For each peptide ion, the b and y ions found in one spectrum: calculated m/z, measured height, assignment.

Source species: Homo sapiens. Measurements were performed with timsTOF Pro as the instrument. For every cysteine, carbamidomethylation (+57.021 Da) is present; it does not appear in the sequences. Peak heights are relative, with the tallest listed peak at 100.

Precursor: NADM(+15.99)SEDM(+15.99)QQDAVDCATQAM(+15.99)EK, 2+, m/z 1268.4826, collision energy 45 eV
276.155	100	y_2
423.191	89	y_3
494.228	76	y_4
622.286	16	y_5
664.224	70	b_6
723.334	55	y_6
779.251	26	b_7
794.371	54	y_7
954.402	47	y_8
1054.345	15	b_9
1069.429	11	y_9
1168.497	23	y_10
1239.534	48	y_11
1297.431	64	b_11
1368.468	24	b_12
1467.536	44	b_13

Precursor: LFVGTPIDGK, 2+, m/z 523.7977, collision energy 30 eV
204.134	21	y_2
261.160	38	b_2
319.161	33	y_3
360.228	21	b_3
432.245	30	y_4
529.298	83	y_5
615.350	19	b_6
630.346	28	y_6
687.367	100	y_7
786.436	83	y_8
933.504	14	y_9

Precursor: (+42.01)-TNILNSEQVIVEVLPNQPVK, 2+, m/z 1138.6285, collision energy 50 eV
258.108	9	b_2
343.234	45	y_3
371.193	11	b_3
484.277	23	b_4
598.320	28	b_5
682.388	100	y_6
685.352	15	b_6
795.472	28	y_7
814.394	21	b_7
894.541	13	y_8
942.453	20	b_8
1023.583	13	y_9
1041.521	17	b_9
1122.652	24	y_10
1154.605	6	b_10
1235.736	5	y_11
1253.674	9	b_11
1334.804	23	y_12

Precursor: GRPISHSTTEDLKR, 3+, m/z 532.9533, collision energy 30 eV
214.130	41	b_2
256.153	61	b_5^2
311.183	37	b_3
324.682	89	b_6^2
368.198	53	b_7^2
381.211	56	y_6^2
416.298	59	y_3
424.267	44	b_4
469.246	39	b_9^2
511.299	96	b_5
531.325	34	y_4
533.767	81	b_10^2
543.781	39	y_9^2
587.297	45	y_10^2
648.358	40	b_6
660.367	100	y_5
692.365	36	y_12^2
735.390	41	b_7
761.415	66	y_6
862.463	53	y_7
949.495	50	y_8
1181.555	33	b_11

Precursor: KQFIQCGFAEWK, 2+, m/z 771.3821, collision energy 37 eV
333.192	73	y_2
404.229	100	b_3
462.235	35	y_3
517.313	32	b_4
533.272	74	y_4
645.372	73	b_5
737.362	84	y_6
805.403	31	b_6
897.392	52	y_7
1009.492	32	b_8
1025.451	100	y_8
1080.530	83	b_9
1138.535	27	y_9
1209.572	28	b_10
1285.603	14	y_10
1395.651	63	b_11
1413.662	51	y_11

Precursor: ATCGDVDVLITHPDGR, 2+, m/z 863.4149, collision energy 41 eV
232.140	98	y_2
444.220	100	y_4
505.171	56	b_5
581.279	79	y_5
604.240	27	b_6
682.327	67	y_6
795.411	38	y_7
818.335	56	b_8
908.495	35	y_8
931.419	67	b_9
1044.503	57	b_10
1145.551	37	b_11

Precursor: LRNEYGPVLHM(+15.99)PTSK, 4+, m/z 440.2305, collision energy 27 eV
270.192	33	b_2
384.235	50	b_3
432.245	78	y_4
464.750	47	y_8^2
513.276	26	y_9^2
513.278	100	b_4
676.341	33	b_5
716.340	8	y_6
733.363	17	b_6
829.424	31	y_7
928.492	16	y_8

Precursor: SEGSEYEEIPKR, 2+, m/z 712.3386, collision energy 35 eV
217.082	44	b_2
274.103	28	b_3
303.214	59	y_2
361.135	60	b_4
400.267	100	y_3
490.178	8	b_5
513.351	31	y_4
642.393	8	y_5
653.241	37	b_6
771.436	31	y_6
911.326	54	b_8
934.499	75	y_7
1024.411	18	b_9
1063.542	19	y_8
1207.595	16	y_10

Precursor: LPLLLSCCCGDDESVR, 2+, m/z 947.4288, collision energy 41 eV
211.144	14	b_2
324.228	100	b_3
361.219	81	y_3
437.312	47	b_4
490.262	44	y_4
550.396	32	b_5
605.289	60	y_5
637.428	26	b_6
720.316	35	y_6
777.337	26	y_7
797.459	24	b_7
937.368	29	y_8
1097.399	26	y_9
1174.542	33	b_10
1257.429	38	y_10
1344.461	32	y_11
1457.545	27	y_12
1533.638	13	b_13
1683.714	23	y_14

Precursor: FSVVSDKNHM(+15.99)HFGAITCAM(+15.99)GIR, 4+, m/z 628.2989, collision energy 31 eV
235.108	71	b_2
334.176	55	b_3
345.224	83	y_3
362.167	42	y_6^2
412.691	57	y_7^2
433.245	24	b_4
492.260	100	y_4
563.297	49	y_5
606.797	24	y_11^2
635.304	39	b_6
649.801	58	b_11^2
723.328	52	y_6
723.335	53	b_12^2
751.846	45	b_13^2
787.364	97	b_14^2
824.375	45	y_7
843.906	95	b_15^2
877.441	37	b_8
894.430	63	b_16^2
974.446	12	b_17^2
995.956	12	y_17^2
1008.497	27	y_9
1009.964	39	b_18^2
1039.472	66	y_18^2
1089.006	11	y_19^2
1298.595	24	b_11

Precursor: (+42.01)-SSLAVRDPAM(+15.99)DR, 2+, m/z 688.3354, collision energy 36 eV
290.146	7	y_2
330.166	15	b_3
401.203	41	b_4
605.271	100	y_5
656.373	7	b_6
720.298	29	y_6
771.400	49	b_7
1086.525	29	b_10
1159.589	27	y_10
1201.552	17	b_11